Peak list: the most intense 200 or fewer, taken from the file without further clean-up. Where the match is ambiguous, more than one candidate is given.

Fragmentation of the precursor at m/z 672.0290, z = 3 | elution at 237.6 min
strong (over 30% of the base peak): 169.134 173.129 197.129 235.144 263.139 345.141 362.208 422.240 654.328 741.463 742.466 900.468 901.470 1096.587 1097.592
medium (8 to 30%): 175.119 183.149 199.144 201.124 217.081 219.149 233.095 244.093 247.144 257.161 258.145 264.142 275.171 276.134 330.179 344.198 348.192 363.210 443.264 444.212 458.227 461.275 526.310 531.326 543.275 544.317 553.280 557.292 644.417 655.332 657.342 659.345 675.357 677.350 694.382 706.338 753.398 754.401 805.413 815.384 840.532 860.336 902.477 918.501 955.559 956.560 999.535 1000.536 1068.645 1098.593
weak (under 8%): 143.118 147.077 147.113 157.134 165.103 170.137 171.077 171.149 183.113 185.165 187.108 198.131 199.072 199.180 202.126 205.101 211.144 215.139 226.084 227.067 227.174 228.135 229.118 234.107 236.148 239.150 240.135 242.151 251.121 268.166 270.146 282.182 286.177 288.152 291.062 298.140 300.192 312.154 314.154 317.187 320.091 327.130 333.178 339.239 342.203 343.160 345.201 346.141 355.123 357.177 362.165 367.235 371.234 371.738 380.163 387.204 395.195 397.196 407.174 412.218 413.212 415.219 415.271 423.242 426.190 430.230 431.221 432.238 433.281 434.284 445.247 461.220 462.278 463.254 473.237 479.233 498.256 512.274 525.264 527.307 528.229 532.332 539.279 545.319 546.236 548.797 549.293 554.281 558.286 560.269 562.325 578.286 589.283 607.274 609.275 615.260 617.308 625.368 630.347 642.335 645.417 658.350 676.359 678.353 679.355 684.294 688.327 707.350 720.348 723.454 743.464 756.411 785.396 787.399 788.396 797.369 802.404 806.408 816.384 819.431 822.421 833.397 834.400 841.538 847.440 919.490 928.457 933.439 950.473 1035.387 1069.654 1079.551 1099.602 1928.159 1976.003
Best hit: VYVVTDQIPVFVTMFQK (confidence 99%)
Molecular formula: C96H148N20O25S
Monoisotopic mass: 2013.0645 Da
Mass error: +0.3 ppm
Explained intensity: 68%
Cleavages seen: 15 of 16
Protein match: Transmembrane glycoprotein NMB (GPNMB, Q14956)
Neutral mass: 2013.065 Da
Residues whose order the peaks leave open: V1-Y2
Fragment assignments: 263.139: b2, 900.468: y7, 1096.587: y9, 169.134: PV-CO internal, 235.144: a2, 654.328: y5, 362.208: b3, 1097.592: y9 isotope, 197.129: PV internal, 901.470: y7 isotope, 422.240: y3, 173.129: VT-CO internal, 345.141: TDQ internal, 201.124: VT internal, 753.398: y6, 344.198: b3-H2O, 553.280: y4, 444.212: VTDQ internal, 805.413: b7, 544.317: b5-H2O, 244.093: DQ internal, 461.275: b4, 1098.593: y9 2nd isotope, 258.145: y2-NH3, 999.535: y8, 655.332: y5 isotope, 754.401: y6 isotope, 918.501: b8, 902.477: y7 2nd isotope, 183.149: IP-CO internal, 275.171: y2, 677.350: b6, 219.149: VF-CO internal, 276.134: FQ internal, 363.210: b3 isotope, 675.357: PVFVTM internal, 1000.536: y8 isotope, 348.192: FVT internal, 264.142: b2 isotope, 199.144: VV internal, 443.264: b4-H2O, 330.179: FVT-H2O internal, 458.227: TDQI internal, 247.144: VF internal, 217.081: TD internal, 233.095: TM internal, 257.161: y2-H2O, 659.345: b6-H2O, 479.233: FVTM internal, 147.113: y1, 236.148: a2 isotope, 211.144: IP internal, 433.281: a4, 545.319: b5-H2O isotope, 171.149: VV-CO internal, 463.254: YVVT internal, 676.359: PVFVTM internal isotope, 345.201: b3-H2O isotope, 548.797: y9²⁺, 183.113: VT-H2O internal, 327.130: TDQ-H2O internal, 415.219: VVTD internal, 787.399: b7-H2O, 346.141: TDQ internal isotope, 380.163: TMF internal, 678.353: b6 isotope, 242.151: QI internal, 788.396: b7-H2O isotope, 562.325: b5, 423.242: y3 isotope, 554.281: y4 isotope, 300.192: VVT internal, 198.131: PV internal isotope, 462.278: b4 isotope, 357.177: DQI internal, 1079.551: y9-NH3, 202.126: VT internal isotope, 1099.602: y9 3rd isotope, 170.137: PV-CO internal isotope, 282.182: VVT-H2O internal, 549.293: y9²⁺ isotope, 407.174: MFQ internal, 205.101: TM-CO internal, 199.072: TD-H2O internal, 679.355: b6 2nd isotope, 434.284: a4 isotope

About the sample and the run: The biological source of the sample is Homo sapiens. Colon mucosa biopsies from ulcerative colitis patients (non-inflamed tissue) and healthy controls were profiled by label-free proteomics to study the host-microbial interacting surface. Ten patients and ten controls were sampled, and each biopsy was analysed in technical triplicate in one batch. Sample conditions: material: colon mucosa biopsy (sigmoid); clinical group: healthy control; method: nanoLC C18, Q Exactive Plus, positive DDA, label-free. The method of fragmentation was HCD.